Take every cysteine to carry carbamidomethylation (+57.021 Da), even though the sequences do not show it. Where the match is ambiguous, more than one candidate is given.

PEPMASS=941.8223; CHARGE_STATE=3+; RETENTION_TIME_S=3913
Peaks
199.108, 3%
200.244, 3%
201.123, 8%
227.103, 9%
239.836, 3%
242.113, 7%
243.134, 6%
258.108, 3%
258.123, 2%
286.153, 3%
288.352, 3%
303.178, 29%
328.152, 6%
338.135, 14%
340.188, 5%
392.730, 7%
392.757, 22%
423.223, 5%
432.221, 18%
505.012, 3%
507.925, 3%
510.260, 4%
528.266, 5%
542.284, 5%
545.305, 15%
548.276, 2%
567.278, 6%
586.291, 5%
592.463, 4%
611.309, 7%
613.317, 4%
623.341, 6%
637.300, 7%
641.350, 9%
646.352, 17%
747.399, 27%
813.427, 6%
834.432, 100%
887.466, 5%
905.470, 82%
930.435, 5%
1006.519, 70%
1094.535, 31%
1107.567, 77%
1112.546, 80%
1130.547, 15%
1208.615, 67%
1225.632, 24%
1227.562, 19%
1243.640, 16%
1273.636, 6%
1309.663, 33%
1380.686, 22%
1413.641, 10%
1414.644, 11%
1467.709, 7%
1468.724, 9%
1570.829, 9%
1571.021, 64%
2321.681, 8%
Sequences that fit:
1. IPETTVTAETSILSATTTTASTTLEQR	99%
Calculated monoisotopic mass: 2822.4397 Da | Intensity explained: 75% | Cleavages seen: 19 of 26 | Protein: Dynactin subunit 4 (G4VLH7) | Neutral mass: 2822.445 Da | Residues whose order the peaks leave open: I1-E3, T7-A8, E9-S11, Q26-R27
Annotation:
| m/z | ion |
|---|---|
| 199.11 | int. PE-CO |
| 201.12 | int. TV |
| 227.10 | int. PE |
| 243.13 | int. LE |
| 258.11 | int. EQ |
| 286.15 | y2-NH3 |
| 303.18 | y2 |
| 328.15 | int. PET |
| 340.19 | b3 |
| 423.22 | b4-H2O |
| 432.22 | y3 |
| 528.27 | int. PETTV |
| 542.28 | b5 |
| 545.31 | y4 |
| 623.34 | b6-H2O |
| 641.35 | b6 |
| 646.35 | y5 |
| 747.40 | y6 |
| 813.43 | b8 |
| 834.43 | y7 |
| 887.47 | y8-H2O |
| 905.47 | y8 |
| 1006.52 | y9 |
| 1107.57 | y10 |
| 1112.55 | b11-H2O |
| 1130.55 | b11 |
| 1208.62 | y11 |
| 1225.63 | b12-H2O |
| 1243.64 | b12 |
| 1309.66 | y12 |
| 1380.69 | y13 |
| 1467.71 | y14 |
| 1468.72 | y14 M+1 |

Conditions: Sample origin: Schistosoma mansoni. Sample details: material: esophageal fragment; time: adult, 45 days after mouse infection. The digest was prepared with trypsin.